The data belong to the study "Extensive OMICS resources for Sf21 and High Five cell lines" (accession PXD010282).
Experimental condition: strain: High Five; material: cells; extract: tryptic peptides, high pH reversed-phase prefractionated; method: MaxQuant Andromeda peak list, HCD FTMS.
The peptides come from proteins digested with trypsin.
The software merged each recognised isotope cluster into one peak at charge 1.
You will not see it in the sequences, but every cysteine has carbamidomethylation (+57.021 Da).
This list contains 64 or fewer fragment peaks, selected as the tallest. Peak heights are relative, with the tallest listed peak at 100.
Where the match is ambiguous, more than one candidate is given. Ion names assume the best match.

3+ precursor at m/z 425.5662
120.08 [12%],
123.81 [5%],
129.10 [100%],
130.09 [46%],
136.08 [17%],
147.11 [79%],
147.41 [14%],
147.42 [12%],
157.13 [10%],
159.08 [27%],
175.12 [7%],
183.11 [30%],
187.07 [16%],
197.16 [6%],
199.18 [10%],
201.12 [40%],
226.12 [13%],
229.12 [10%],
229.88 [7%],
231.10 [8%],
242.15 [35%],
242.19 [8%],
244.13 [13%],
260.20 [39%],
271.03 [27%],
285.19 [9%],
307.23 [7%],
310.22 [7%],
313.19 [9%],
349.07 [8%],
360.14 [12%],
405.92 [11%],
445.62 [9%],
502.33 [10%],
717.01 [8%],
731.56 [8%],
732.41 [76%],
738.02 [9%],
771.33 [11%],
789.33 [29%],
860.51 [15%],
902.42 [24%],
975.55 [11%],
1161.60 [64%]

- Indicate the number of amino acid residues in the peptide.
  11 residues.

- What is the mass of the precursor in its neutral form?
  1273.677 Da, where the mass equals 3 times (m/z − 1.00728).

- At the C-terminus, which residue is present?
  K, that is, lysine.

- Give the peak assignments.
  y1: 147.11
y2: 260.20
y6: 732.41
y7: 860.51
y8: 975.55
y10: 1161.60
b2: 229.12
b8: 902.42
y1-18: 129.10
y1-17: 130.09
y2-18: 242.19
a2: 201.12
internal N[Deamidated]A-28: 159.08
internal N[Deamidated]A: 187.07
internal DK: 244.13
internal TEE: 360.14

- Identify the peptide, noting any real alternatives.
  LN[Deamidated]ADKTEEILK
Match confidence: confident, 98%

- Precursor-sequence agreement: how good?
  theoretical_mz=425.5661; error=+0.2 ppm.

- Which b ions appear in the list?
  b2 and b8.